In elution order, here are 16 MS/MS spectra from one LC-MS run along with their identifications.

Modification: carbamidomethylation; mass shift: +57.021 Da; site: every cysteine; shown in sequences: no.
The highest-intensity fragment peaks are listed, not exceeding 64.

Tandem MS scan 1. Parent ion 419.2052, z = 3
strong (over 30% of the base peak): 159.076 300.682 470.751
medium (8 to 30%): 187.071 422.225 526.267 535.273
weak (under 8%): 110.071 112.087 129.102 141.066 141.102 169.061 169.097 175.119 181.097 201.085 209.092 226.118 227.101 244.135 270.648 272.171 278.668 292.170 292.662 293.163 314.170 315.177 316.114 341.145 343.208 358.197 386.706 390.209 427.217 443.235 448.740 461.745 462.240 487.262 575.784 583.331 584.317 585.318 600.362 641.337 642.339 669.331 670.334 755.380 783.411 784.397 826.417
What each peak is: 175.12 is y1, 272.17 is y2, 343.21 is y3, 600.36 is y5, 300.68 is y5++, 358.20 is y6++, 386.71 is y7++, 422.23 is y8++, 470.75 is y9++, 314.17 is y9+++, 535.27 is y10++, 187.07 is b2, 316.11 is b3, 583.33 is y5-NH3, 292.17 is y5-NH3++, 755.38 is y7-NH3, 826.42 is y8-NH3, 461.75 is y9-H2O++, 462.24 is y9-NH3++, 526.27 is y10-H2O++, 169.06 is b2-H2O, 159.08 is a2, 141.10 is int(PA-CO), 169.10 is int(PA), 201.09 is int(AE), 209.09 is int(EP-H2O), 226.12 is int(PAG), 227.10 is int(EP), 341.15 is int(PAGD), 112.09 is Imm-R-NH3
Candidate: DAEPAGDTRAPR
ID confidence: almost certain
Next best: none found
PTMs: none
Error: -1.2 ppm
Observed mass: 1254.594 Da

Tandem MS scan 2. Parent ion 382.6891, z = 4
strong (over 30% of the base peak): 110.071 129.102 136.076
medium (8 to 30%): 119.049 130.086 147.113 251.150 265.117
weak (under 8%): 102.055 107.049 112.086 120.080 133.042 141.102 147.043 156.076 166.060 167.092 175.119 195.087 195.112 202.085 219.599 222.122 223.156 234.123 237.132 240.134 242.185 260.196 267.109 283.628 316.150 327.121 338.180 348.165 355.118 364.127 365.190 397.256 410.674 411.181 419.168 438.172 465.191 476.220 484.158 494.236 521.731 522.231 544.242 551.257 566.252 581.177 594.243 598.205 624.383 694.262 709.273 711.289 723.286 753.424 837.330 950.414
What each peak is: 147.11 is y1, 260.20 is y2, 397.26 is y3, 624.38 is y5, 753.42 is y6, 566.25 is b9++, 129.10 is y1-H2O, 130.09 is y1-NH3, 242.19 is y2-H2O, 265.12 is a2, 167.09 is int(GH-CO), 195.09 is int(GH), 223.16 is int(LH-CO), 251.15 is int(LH), 267.11 is int(HE), 355.12 is int(CGH), 365.19 is int(NLH), 438.17 is int(GHEN), 484.16 is int(CGHE), 494.24 is int(HENL), 102.06 is Imm-E, 110.07 is Imm-H, 133.04 is Imm-C(cam), 136.08 is Imm-Y
Candidate: YEKCGHENLHLK
ID confidence: highly likely
Next best: none found
PTMs: only the fixed ones
Error: -1.8 ppm
Observed mass: 1526.727 Da

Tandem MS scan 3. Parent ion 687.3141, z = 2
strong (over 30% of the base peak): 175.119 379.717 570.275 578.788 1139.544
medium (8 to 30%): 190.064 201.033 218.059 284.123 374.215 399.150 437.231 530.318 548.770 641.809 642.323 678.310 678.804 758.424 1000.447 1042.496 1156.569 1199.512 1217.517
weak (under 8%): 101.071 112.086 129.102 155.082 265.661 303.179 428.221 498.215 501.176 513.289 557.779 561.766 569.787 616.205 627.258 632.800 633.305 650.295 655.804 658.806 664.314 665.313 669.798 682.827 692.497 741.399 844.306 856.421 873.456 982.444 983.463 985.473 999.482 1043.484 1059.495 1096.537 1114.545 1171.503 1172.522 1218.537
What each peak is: 175.12 is y1, 303.18 is y2, 374.22 is y3, 530.32 is y4, 758.42 is y6, 379.72 is y6++, 873.46 is y7, 437.23 is y7++, 1156.57 is y10, 578.79 is y10++, 658.81 is y11++, 218.06 is b2, 501.18 is b5, 616.21 is b6, 844.31 is b8, 1199.51 is b11, 513.29 is y4-NH3, 741.40 is y6-NH3, 856.42 is y7-NH3, 428.22 is y7-H2O++, 985.47 is y8-NH3, 1042.50 is y9-NH3, 1139.54 is y10-NH3, 569.79 is y10-H2O++, 570.28 is y10-NH3++, 650.30 is y11-NH3++, 190.06 is a2, 678.31 is prec-H2O++, 678.80 is prec-NH3++, 155.08 is int(PG), 284.12 is int(PGE), 399.15 is int(PGED), 101.07 is Imm-Q, 112.09 is Imm-R-NH3
Candidate: GCPGEDVERAQR
ID confidence: almost certain
Next best: none found
PTMs: only the fixed ones
Error: -1.2 ppm
Observed mass: 1372.614 Da

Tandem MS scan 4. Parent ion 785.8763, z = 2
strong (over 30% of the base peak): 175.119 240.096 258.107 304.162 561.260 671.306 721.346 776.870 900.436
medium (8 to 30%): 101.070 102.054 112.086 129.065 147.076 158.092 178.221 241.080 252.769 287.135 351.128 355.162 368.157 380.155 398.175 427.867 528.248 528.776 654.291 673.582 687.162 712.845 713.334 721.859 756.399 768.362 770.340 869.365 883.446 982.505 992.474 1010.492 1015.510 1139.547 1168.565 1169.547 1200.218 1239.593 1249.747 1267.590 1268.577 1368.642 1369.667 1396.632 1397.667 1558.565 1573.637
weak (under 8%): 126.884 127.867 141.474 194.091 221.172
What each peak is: 175.12 is y1, 304.16 is y2, 561.26 is y4, 900.44 is y7, 528.78 is y8++, 721.35 is y11++, 258.11 is b2, 671.31 is b5, 1010.49 is b8, 1267.59 is b10, 1396.63 is b11, 158.09 is y1-NH3, 287.14 is y2-NH3, 770.34 is y6-NH3, 1168.57 is y9-NH3, 712.85 is y11-NH3++, 240.10 is b2-H2O, 241.08 is b2-NH3, 368.16 is b3-H2O, 654.29 is b5-NH3, 992.47 is b8-H2O, 102.05 is a1, 1239.59 is a10, 1368.64 is a11, 776.87 is prec-H2O++, 355.16 is int(PEQ), 101.07 is Imm-Q, 112.09 is Imm-R-NH3
Candidate: EQQERLPEQEER
ID confidence: almost certain
Next best: none found
PTMs: none
Error: -0.2 ppm
Observed mass: 1569.738 Da

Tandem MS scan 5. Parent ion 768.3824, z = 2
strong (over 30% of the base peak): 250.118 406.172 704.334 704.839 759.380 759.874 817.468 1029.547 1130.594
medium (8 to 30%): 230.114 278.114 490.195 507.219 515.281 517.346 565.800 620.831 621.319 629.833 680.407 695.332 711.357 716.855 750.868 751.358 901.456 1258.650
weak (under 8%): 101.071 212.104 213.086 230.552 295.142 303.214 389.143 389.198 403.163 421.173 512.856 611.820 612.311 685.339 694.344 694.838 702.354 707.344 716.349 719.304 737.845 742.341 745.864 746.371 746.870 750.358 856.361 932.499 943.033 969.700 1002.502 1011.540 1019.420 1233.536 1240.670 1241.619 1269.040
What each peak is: 303.21 is y2, 517.35 is y4, 680.41 is y5, 817.47 is y6, 932.50 is y7, 1029.55 is y8, 515.28 is y8++, 1130.59 is y9, 565.80 is y9++, 1258.65 is y10, 629.83 is y10++, 711.36 is y11++, 278.11 is b2, 406.17 is b3, 507.22 is b4, 719.30 is b6, 856.36 is b7, 1019.42 is b8, 695.33 is b11++, 1011.54 is y8-H2O, 1241.62 is y10-NH3, 620.83 is y10-H2O++, 621.32 is y10-NH3++, 702.35 is y11-H2O++, 389.14 is b3-NH3, 490.20 is b4-NH3, 250.12 is a2, 759.38 is prec-H2O++, 759.87 is prec-NH3++, 212.10 is int(QT-H2O), 213.09 is int(PD), 230.11 is int(QT), 101.07 is Imm-Q
Candidate: NYQTPDHYTLRK
ID confidence: almost certain
Next best: none found
PTMs: none
Error: -1.7 ppm
Observed mass: 1534.750 Da

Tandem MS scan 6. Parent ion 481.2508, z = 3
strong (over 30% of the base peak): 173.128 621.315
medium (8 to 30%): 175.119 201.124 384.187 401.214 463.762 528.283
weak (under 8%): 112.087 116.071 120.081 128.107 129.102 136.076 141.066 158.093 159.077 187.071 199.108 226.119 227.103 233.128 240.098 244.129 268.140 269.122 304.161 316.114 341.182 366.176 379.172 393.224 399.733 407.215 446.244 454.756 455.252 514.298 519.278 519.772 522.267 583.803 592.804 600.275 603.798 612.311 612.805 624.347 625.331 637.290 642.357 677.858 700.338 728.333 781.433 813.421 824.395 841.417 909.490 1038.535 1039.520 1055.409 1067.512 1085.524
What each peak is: 175.12 is y1, 304.16 is y2, 401.21 is y3, 514.30 is y4, 642.36 is y5, 399.73 is y6++, 463.76 is y7++, 528.28 is y8++, 592.80 is y9++, 621.32 is y10++, 677.86 is y11++, 201.12 is b2, 158.09 is y1-NH3, 384.19 is y3-NH3, 624.35 is y5-H2O, 625.33 is y5-NH3, 781.43 is y6-NH3, 909.49 is y7-NH3, 454.76 is y7-H2O++, 455.25 is y7-NH3++, 1038.54 is y8-NH3, 519.28 is y8-H2O++, 519.77 is y8-NH3++, 583.80 is y9-H2O++, 612.31 is y10-H2O++, 612.81 is y10-NH3++, 173.13 is a2, 159.08 is int(GE-CO), 187.07 is int(GE), 199.11 is int(PE-CO), 227.10 is int(PE), 316.11 is int(GEE), 112.09 is Imm-R-NH3
Candidate: SLGEEQRQLPER
ID confidence: almost certain
Next best: none found
PTMs: none
Error: -1.1 ppm
Observed mass: 1440.731 Da

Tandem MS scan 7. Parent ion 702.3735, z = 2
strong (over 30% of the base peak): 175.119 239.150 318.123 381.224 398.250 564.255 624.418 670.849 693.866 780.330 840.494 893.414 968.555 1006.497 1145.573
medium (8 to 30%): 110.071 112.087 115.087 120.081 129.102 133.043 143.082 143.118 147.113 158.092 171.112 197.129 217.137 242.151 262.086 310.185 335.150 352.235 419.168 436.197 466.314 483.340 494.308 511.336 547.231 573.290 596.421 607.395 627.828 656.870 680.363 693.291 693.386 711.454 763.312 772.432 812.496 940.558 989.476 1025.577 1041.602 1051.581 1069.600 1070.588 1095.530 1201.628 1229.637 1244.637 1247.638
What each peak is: 175.12 is y1, 335.15 is y2, 436.20 is y3, 564.26 is y4, 780.33 is y6, 893.41 is y7, 1006.50 is y8, 143.08 is b2, 242.15 is b3, 398.25 is b4, 511.34 is b5, 624.42 is b6, 711.45 is b7, 840.49 is b8, 968.56 is b9, 1069.60 is b10, 1229.64 is b11, 158.09 is y1-NH3, 318.12 is y2-NH3, 419.17 is y3-NH3, 547.23 is y4-NH3, 989.48 is y8-NH3, 1145.57 is y9-NH3, 573.29 is y9-NH3++, 1244.64 is y10-NH3, 381.22 is b4-NH3, 494.31 is b5-NH3, 607.40 is b6-NH3, 1051.58 is b10-H2O, 115.09 is a2, 483.34 is a5, 596.42 is a6, 812.50 is a8, 940.56 is a9, 1041.60 is a10, 1201.63 is a11, 693.87 is prec-NH3++, 143.12 is int(AV-CO), 171.11 is int(AV), 262.09 is int(TC), 112.09 is Imm-R-NH3, 133.04 is Imm-C(cam)
Candidate: AAVRLLSEQTCR
ID confidence: almost certain
Next best: none found
PTMs: only the fixed ones
Error: -1.9 ppm
Observed mass: 1402.732 Da

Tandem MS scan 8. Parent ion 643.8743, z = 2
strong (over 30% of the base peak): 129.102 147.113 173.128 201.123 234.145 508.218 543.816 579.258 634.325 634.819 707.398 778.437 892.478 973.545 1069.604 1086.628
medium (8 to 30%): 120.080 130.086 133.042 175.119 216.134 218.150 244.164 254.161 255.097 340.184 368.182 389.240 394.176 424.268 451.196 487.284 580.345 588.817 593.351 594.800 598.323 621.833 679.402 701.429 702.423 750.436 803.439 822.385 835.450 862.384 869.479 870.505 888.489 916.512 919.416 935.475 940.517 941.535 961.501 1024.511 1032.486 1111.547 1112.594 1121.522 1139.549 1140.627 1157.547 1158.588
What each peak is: 147.11 is y1, 218.15 is y2, 803.44 is y7, 916.51 is y8, 973.55 is y9, 1086.63 is y10, 543.82 is y10++, 593.35 is y11++, 201.12 is b2, 870.51 is b8, 941.54 is b9, 1069.60 is b10, 1140.63 is b11, 129.10 is y1-H2O, 130.09 is y1-NH3, 173.13 is a2
Candidate: TVLGLTREAQAK
ID confidence: almost certain
Next best: none found
PTMs: none
Error: -1.1 ppm
Observed mass: 1285.734 Da

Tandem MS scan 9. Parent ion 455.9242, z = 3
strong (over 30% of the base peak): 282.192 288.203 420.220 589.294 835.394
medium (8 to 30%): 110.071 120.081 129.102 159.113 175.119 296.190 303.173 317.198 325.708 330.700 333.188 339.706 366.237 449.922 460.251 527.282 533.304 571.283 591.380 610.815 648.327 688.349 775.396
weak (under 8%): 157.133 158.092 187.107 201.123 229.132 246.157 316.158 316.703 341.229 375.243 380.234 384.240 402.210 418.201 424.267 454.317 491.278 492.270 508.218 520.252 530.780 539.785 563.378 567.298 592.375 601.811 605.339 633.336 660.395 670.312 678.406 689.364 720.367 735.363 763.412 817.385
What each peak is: 175.12 is y1, 288.20 is y2, 460.25 is y4, 589.29 is y5, 775.40 is y7, 341.23 is b3, 454.32 is b4, 296.19 is b5++, 678.41 is b6, 339.71 is b6++, 539.79 is b10++, 158.09 is y1-NH3, 571.28 is y5-H2O, 660.40 is b6-H2O, 330.70 is b6-H2O++, 380.23 is b7-H2O++, 530.78 is b10-H2O++, 157.13 is a2, 449.92 is prec-H2O+++, 110.07 is Imm-H
Candidate: ALRIHSVEGDLR
ID confidence: almost certain
Next best: none found
PTMs: none
Error: -1.2 ppm
Observed mass: 1364.751 Da
Looks chimeric with: FSRELSDISSAR [z=3] - 246.16 is y2, 333.19 is y3, 420.22 is y4, 520.25 is b4, 533.30 is y5, 633.34 is b5, 648.33 is y6, 720.37 is b6, 735.36 is y7, 835.39 is b7

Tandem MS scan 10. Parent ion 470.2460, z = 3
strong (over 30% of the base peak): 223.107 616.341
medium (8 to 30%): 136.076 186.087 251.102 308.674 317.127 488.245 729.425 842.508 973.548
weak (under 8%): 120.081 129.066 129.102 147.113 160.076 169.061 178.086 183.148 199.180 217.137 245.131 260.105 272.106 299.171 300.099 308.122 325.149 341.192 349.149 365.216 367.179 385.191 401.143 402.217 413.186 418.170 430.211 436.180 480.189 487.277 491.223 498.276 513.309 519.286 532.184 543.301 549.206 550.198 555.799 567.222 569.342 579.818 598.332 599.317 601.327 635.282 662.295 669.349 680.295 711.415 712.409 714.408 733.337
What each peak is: 147.11 is y1, 519.29 is y4, 616.34 is y5, 308.67 is y5++, 729.43 is y6, 365.22 is y6++, 842.51 is y7, 973.55 is y8, 487.28 is y8++, 579.82 is y10++, 251.10 is b2, 308.12 is b3, 436.18 is b4, 567.22 is b5, 129.10 is y1-H2O, 598.33 is y5-H2O, 599.32 is y5-NH3, 711.42 is y6-H2O, 418.17 is b4-H2O, 550.20 is b5-NH3, 662.30 is b6-H2O, 223.11 is a2, 186.09 is int(GQ), 217.14 is int(MI-CO), 245.13 is int(MI), 260.11 is int(QM), 317.13 is int(GQM), 341.19 is int(PSR), 349.15 is int(YGQ), 430.21 is int(GQMI), 480.19 is int(YGQM), 136.08 is Imm-Y
Candidate: SYGQMIIPSREK
ID confidence: almost certain
Next best: none found
PTMs: none
Error: -1.3 ppm
Observed mass: 1407.716 Da

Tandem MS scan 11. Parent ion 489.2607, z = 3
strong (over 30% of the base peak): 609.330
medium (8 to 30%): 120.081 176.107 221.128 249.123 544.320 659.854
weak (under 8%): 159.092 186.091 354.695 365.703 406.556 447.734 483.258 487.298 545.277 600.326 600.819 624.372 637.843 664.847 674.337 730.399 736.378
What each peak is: 487.30 is y4, 544.32 is y5, 730.40 is y6, 365.70 is y6++, 609.33 is y10++, 406.56 is y10+++, 659.85 is y11++, 249.12 is b2, 736.38 is b6, 600.33 is y10-H2O++, 600.82 is y10-NH3++, 221.13 is a2, 483.26 is prec-H2O+++, 674.34 is int(PRSFW), 120.08 is Imm-F, 159.09 is Imm-W
Candidate: FTPRSFWGSRPK
ID confidence: highly likely
Next best: none found
PTMs: none
Error: -1.6 ppm
Observed mass: 1464.760 Da

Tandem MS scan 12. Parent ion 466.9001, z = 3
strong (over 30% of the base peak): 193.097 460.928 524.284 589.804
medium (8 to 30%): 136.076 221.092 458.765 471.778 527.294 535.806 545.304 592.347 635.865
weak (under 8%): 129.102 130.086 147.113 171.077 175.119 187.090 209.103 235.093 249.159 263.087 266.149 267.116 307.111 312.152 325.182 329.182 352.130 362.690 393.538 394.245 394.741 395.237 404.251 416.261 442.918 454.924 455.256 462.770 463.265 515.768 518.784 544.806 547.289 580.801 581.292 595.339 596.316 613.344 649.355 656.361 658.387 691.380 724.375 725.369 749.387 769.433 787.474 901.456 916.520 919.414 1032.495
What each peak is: 147.11 is y1, 404.25 is y4, 787.47 is y7, 394.25 is y7++, 916.52 is y8, 458.77 is y8++, 524.28 is y9++, 589.80 is y10++, 393.54 is y10+++, 221.09 is b2, 352.13 is b3, 129.10 is y1-H2O, 130.09 is y1-NH3, 515.77 is y9-NH3++, 580.80 is y10-H2O++, 581.29 is y10-NH3++, 193.10 is a2, 235.09 is int(MM-CO), 263.09 is int(MM), 136.08 is Imm-Y
Candidate: GYMMENRISGLK
ID confidence: almost certain
Next best: none found
PTMs: none
Error: -0.8 ppm
Observed mass: 1397.678 Da

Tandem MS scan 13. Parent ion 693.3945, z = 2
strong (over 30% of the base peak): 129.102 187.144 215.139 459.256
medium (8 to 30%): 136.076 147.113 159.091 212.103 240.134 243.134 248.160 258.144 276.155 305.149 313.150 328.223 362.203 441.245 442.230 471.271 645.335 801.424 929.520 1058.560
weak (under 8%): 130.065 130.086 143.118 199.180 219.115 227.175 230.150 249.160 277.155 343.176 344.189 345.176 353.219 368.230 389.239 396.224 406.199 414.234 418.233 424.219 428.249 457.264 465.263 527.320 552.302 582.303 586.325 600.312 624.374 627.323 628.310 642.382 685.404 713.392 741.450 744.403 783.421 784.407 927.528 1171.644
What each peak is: 147.11 is y1, 248.16 is y2, 362.20 is y3, 459.26 is y4, 645.34 is y5, 744.40 is y6, 801.42 is y7, 929.52 is y8, 465.26 is y8++, 1058.56 is y9, 1171.64 is y10, 586.33 is y10++, 215.14 is b2, 328.22 is b3, 457.26 is b4, 642.38 is b6, 741.45 is b7, 927.53 is b8, 129.10 is y1-H2O, 130.09 is y1-NH3, 230.15 is y2-H2O, 344.19 is y3-H2O, 345.18 is y3-NH3, 441.25 is y4-H2O, 442.23 is y4-NH3, 627.32 is y5-H2O, 628.31 is y5-NH3, 783.42 is y7-H2O, 624.37 is b6-H2O, 187.14 is a2, 199.18 is int(LL-CO), 212.10 is int(PN), 227.18 is int(LL), 240.13 is int(EK-H2O), 243.13 is int(LE), 258.14 is int(EK), 313.15 is int(PNT), 343.18 is int(GVW), 414.23 is int(EKGV), 428.25 is int(LEKG), 471.27 is int(KGVW), 159.09 is Imm-W
Candidate: TLLEKGVWPNTK
ID confidence: almost certain
Next best: none found
PTMs: none
Error: +2.2 ppm
Observed mass: 1384.774 Da

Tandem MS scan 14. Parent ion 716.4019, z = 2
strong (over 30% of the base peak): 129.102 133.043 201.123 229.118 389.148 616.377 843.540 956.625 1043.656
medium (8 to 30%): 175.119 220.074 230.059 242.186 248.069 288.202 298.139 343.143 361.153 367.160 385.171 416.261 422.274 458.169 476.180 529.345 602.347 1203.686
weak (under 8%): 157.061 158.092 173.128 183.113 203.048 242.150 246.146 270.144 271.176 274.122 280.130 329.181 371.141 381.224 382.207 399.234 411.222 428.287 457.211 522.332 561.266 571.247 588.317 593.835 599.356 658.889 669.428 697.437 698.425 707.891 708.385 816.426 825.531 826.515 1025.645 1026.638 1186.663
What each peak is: 175.12 is y1, 288.20 is y2, 416.26 is y3, 529.35 is y4, 616.38 is y5, 843.54 is y7, 422.27 is y7++, 956.63 is y8, 1043.66 is y9, 522.33 is y9++, 1203.69 is y10, 602.35 is y10++, 658.89 is y11++, 229.12 is b2, 389.15 is b3, 476.18 is b4, 816.43 is b7, 158.09 is y1-NH3, 271.18 is y2-NH3, 399.23 is y3-NH3, 599.36 is y5-NH3, 697.44 is y6-H2O, 698.43 is y6-NH3, 825.53 is y7-H2O, 826.52 is y7-NH3, 1025.65 is y9-H2O, 1026.64 is y9-NH3, 1186.66 is y10-NH3, 593.84 is y10-NH3++, 371.14 is b3-H2O, 458.17 is b4-H2O, 201.12 is a2, 361.15 is a3, 707.89 is prec-NH3++, 220.07 is int(CS-CO), 230.06 is int(CS-H2O), 242.15 is int(LQ), 242.19 is int(LK), 248.07 is int(CS), 274.12 is int(LC), 329.18 is int(SLQ), 428.29 is int(SLKV), 133.04 is Imm-C(cam)
Candidate: DLCSLKVSLQLR
ID confidence: almost certain
Next best: none found
PTMs: only the fixed ones
Error: -1.6 ppm
Observed mass: 1430.789 Da

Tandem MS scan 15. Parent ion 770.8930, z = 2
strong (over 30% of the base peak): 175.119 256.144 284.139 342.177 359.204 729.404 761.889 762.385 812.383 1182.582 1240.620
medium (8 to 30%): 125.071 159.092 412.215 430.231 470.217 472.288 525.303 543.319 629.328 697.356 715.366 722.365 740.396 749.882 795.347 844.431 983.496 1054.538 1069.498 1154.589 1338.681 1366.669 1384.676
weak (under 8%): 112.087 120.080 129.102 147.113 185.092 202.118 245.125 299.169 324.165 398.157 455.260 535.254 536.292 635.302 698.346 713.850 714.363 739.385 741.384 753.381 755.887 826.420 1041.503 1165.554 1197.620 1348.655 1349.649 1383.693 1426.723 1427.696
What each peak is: 175.12 is y1, 359.20 is y3, 472.29 is y4, 543.32 is y5, 729.40 is y6, 844.43 is y7, 536.29 is y9++, 629.33 is y10++, 722.37 is y11++, 284.14 is b2, 470.22 is b3, 697.36 is b5, 812.38 is b6, 1069.50 is b8, 535.25 is b8++, 1182.58 is b9, 1366.67 is b11, 245.13 is y2-NH3, 342.18 is y3-NH3, 455.26 is y4-NH3, 826.42 is y7-H2O, 983.50 is y8-NH3, 1054.54 is y9-NH3, 1240.62 is y10-NH3, 713.85 is y11-NH3++, 1165.55 is b9-NH3, 1348.66 is b11-H2O, 1349.65 is b11-NH3, 256.14 is a2, 1041.50 is a8, 1154.59 is a9, 1338.68 is a11, 761.89 is prec-H2O++, 762.39 is prec-NH3++, 185.09 is int(PS), 112.09 is Imm-R-NH3, 159.09 is Imm-W
Candidate: PWWARDWALPSR
ID confidence: almost certain
Next best: none found
PTMs: none
Error: -1.3 ppm
Observed mass: 1539.771 Da

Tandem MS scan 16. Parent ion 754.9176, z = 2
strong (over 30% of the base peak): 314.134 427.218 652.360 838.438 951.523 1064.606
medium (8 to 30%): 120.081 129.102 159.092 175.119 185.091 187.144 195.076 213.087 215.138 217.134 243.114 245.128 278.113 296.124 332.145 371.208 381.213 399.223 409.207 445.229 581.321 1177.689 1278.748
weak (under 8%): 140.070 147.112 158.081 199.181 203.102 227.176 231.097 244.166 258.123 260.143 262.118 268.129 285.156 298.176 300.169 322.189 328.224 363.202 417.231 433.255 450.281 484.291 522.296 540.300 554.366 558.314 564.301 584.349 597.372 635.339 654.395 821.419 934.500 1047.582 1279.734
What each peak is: 175.12 is y1, 322.19 is y2, 450.28 is y3, 581.32 is y4, 652.36 is y5, 838.44 is y6, 951.52 is y7, 1064.61 is y8, 1177.69 is y9, 1278.75 is y10, 231.10 is b2, 332.15 is b3, 445.23 is b4, 558.31 is b5, 433.26 is y3-NH3, 564.30 is y4-NH3, 635.34 is y5-NH3, 821.42 is y6-NH3, 934.50 is y7-NH3, 1047.58 is y8-NH3, 213.09 is b2-H2O, 314.13 is b3-H2O, 427.22 is b4-H2O, 540.30 is b5-H2O, 203.10 is a2, 417.23 is a4, 187.14 is int(TI-CO), 199.18 is int(II-CO), 215.14 is int(TI), 227.18 is int(II), 258.12 is int(WA), 260.14 is int(MK), 300.17 is int(LW), 328.22 is int(TII), 371.21 is int(LWA), 484.29 is int(ILWA), 120.08 is Imm-F, 159.09 is Imm-W
Candidate: ETTIILWAMKFR
ID confidence: almost certain
Next best: none found
PTMs: none
Error: -1.0 ppm
Observed mass: 1507.821 Da

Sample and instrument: The sample: run type: standard. Acquired with HCD fragmentation. The peptides are synthetic standards.